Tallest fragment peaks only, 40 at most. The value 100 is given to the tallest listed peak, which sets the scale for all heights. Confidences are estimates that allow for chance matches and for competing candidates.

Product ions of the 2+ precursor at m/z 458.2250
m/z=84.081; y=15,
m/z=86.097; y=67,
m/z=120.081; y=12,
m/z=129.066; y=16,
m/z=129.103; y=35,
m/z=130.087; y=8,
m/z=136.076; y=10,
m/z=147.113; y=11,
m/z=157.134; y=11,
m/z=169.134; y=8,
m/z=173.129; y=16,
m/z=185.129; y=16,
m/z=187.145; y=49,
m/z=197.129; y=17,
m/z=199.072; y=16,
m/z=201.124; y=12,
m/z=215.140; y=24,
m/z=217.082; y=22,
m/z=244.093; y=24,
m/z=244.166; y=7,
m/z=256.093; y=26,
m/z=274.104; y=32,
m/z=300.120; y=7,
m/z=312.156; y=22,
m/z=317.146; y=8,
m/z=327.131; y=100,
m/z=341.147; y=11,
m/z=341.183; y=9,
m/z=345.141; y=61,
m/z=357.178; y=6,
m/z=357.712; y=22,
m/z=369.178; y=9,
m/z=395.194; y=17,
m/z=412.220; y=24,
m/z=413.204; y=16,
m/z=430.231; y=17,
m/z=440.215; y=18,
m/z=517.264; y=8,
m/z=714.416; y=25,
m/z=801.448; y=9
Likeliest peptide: [Glu->pyro-Glu]-ESQIQNSK
Estimated probability: 90%
Not ruled out: none
Mods: cyclisation to pyroglutamate on the N-terminus
Molecular formula: C37H62N12O15
Mass error: -11.3 ppm
Order not fixed by the main ion series: E1-S2, Q5-S7
Marked peaks: 147.113 is y1; 199.072 is b2; 327.131 is b3; 440.215 is b4; 129.103 is y1-H2O; 130.087 is y1-NH3; 412.220 is a4; 84.081 is K-NH3 immonium; 86.097 is L/I immonium

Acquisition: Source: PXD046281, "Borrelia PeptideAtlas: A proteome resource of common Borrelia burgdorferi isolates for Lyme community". Species of origin: Borreliella burgdorferi. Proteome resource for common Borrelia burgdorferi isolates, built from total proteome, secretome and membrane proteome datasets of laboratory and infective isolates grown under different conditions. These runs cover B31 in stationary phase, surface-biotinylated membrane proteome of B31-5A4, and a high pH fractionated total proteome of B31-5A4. Sample conditions: run type: fraction series; strain: B31-5A4; extract: total proteome, high pH reversed-phase fractionation; fraction: fraction 14.